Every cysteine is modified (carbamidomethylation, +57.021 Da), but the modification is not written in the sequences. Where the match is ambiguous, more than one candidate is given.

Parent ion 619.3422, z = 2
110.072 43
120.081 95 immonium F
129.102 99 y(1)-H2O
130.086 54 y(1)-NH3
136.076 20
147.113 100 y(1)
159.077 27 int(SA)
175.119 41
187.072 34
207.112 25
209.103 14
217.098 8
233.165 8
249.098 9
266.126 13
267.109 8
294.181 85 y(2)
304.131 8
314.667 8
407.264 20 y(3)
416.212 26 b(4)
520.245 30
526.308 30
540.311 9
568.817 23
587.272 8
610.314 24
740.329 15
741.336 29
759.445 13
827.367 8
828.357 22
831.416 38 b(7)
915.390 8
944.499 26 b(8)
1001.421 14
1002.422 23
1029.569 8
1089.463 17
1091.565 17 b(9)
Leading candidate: KESACVRLFK (90%)
Mods: only the fixed ones | Explained intensity: 53% | Residues whose order the peaks leave open: K1-A4, C5-R7

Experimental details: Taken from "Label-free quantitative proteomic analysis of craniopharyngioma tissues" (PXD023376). The sample was sourced from Homo sapiens. Recorded for this sample: material: tumor tissue; clinical group: adamantinomatous craniopharyngioma. Peptides were produced with trypsin as the protease. MS/MS on Q Exactive Plus, fragmentation by HCD.